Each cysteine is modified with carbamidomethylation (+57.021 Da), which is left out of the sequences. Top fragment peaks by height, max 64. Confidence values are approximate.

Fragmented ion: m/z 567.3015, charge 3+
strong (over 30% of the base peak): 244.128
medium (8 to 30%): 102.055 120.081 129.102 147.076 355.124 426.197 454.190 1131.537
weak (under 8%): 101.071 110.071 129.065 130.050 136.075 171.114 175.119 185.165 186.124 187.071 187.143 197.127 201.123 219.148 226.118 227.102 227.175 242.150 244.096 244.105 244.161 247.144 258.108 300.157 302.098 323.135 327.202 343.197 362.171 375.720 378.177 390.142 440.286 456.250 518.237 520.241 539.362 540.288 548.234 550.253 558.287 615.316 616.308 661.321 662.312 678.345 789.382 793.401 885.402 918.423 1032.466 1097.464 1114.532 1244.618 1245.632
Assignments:
147.08: y1
244.13: y2
343.20: y3
247.14: b2
362.17: b3
548.23: b5
661.32: b6
789.38: b7
918.42: b8
1032.47: b10
1131.54: b11
1244.62: b12
129.07: y1-H2O
130.05: y1-NH3
226.12: y2-H2O
227.10: y2-NH3
219.15: a2
520.24: a5
187.07: internal-GE
197.13: internal-VP
227.18: internal-LI
242.15: internal-LQ
258.11: internal-QE
300.16: internal-GEL
302.10: internal-DGE
327.20: internal-GGVL
101.07: immonium Q
102.06: immonium E
120.08: immonium F
1245.63: b12 M+1
Ranked matches:
#1 VFDGELQEGGVLIVPQ (confidence 0.99)
Molecular formula: C77H122N18O25 | Precursor mass error: -0.1 ppm | Intensity explained: 66% | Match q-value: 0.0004 | Order taken from the database: V1-F2, G4-E5

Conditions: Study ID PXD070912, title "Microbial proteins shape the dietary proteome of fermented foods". The sample: material: tempeh; extract: SDS lysate, S-Trap tryptic peptides. Proteolytic enzyme: trypsin. MS/MS on Orbitrap Exploris 480, fragmentation by HCD.